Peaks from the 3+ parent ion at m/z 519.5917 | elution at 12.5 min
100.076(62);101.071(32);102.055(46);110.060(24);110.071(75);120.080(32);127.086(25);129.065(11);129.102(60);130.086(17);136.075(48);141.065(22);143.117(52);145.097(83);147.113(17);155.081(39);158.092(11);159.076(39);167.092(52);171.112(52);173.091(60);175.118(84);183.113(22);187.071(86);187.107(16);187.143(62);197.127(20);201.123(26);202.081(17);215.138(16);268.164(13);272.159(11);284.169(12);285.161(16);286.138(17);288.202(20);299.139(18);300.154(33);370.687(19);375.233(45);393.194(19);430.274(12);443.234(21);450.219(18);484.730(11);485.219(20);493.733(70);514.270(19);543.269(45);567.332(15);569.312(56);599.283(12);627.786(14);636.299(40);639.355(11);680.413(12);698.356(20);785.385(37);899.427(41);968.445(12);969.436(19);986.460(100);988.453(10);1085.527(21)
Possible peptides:
1. ATLGEVSNSEH[+57.0215]SLR, 0.90
Calculated monoisotopic mass: 1555.7590 Da
Precursor mass error: -3.7 ppm
Share of listed intensity explained: 73%
Bonds covered: 11 of 13
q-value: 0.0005
Precursor neutral mass: 1555.753 Da
Order not shown by the fragments: A1-T2, G4-E5
Explained peaks:
175.118 y1
288.202 y2
375.233 y3
569.312 y4
285.161 y4++
698.356 y5
785.385 y6
393.194 y6++
899.427 y7
450.219 y7++
986.460 y8
493.733 y8++
1085.527 y9
543.269 y9++
636.299 y11++
173.091 b2
988.453 b10
158.092 y1-NH3
968.445 y8-H2O
969.436 y8-NH3
484.730 y8-H2O++
485.219 y8-NH3++
627.786 y11-NH3++
155.081 b2-H2O
268.164 b3-H2O
145.097 a2
143.117 internal LG-CO
159.076 internal GE-CO
171.112 internal LG
183.113 internal SL-H2O
187.071 internal GE
187.107 internal VS
187.143 internal TL-CO
197.127 internal TL-H2O
201.123 internal SL
202.081 internal SN
215.138 internal TL
272.159 internal TLG
286.138 internal GEV
300.154 internal LGE
102.055 imm. E
110.071 imm. H

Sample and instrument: Proteolysis was carried out with trypsin. For these measurements the instrument was Q Exactive HF and fragmentation was done by HCD.